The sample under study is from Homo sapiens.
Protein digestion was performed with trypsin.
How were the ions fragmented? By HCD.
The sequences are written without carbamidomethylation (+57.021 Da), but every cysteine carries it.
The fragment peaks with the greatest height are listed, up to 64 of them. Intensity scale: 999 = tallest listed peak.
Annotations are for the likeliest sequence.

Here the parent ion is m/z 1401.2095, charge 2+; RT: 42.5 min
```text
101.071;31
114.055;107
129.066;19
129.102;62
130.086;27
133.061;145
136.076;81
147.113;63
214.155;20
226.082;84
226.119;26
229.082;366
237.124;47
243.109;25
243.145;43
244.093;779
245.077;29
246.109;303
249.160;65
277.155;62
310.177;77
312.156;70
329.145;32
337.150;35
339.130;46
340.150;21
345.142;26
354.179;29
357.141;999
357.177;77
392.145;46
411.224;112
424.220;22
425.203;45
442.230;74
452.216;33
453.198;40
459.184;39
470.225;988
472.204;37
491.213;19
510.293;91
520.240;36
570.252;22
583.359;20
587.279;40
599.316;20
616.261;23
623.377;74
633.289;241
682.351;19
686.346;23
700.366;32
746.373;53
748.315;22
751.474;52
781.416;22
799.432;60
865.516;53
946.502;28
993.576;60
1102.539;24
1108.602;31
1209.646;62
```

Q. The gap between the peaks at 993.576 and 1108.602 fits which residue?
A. Observed 115.026, residue mass 115.027, matched to aspartate (D).

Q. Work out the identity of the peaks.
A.
y1 +K: 147.113
y2 +Y: 310.177
y3 +T: 411.224
y4 +V: 510.293
y5 +I: 623.377
y6 +K: 751.474
y7 +N: 865.516
y8 +Q: 993.576
y9 +D: 1108.602
y10 +T: 1209.646
b1 +[+42.0106]-A: 114.055
b2 +D: 229.082
b3 +Q: 357.141
b4 +L: 470.225
b5 +Y: 633.289
b6 +L: 746.373
b9 +ENI: 1102.539
y1-H2O: 129.102
y1-NH3: 130.086
b3-H2O: 339.130
b4-H2O: 452.216
b4-NH3: 453.198
b5-NH3: 616.261
a3: 329.145
a4: 442.230
internal QN: 243.109
internal NK: 243.145
internal DQ: 244.093
internal DE: 245.077
internal LY-CO: 249.160
internal LY: 277.155
internal TDQ: 345.142
internal DQL: 357.177
internal DEF: 392.145
internal TDQN: 459.184
internal ENID: 472.204
internal DEFV: 491.213
internal DQLY: 520.240
imm Q: 101.071
imm Y: 136.076

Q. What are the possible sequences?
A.
  [+42.0106]-ADQLYLENIDEFVTDQNKIVTYK (0.99)

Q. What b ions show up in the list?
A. b1, b2, b3, b4, b5, b6 and b9.

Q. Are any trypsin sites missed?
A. 1 left uncut: after K18.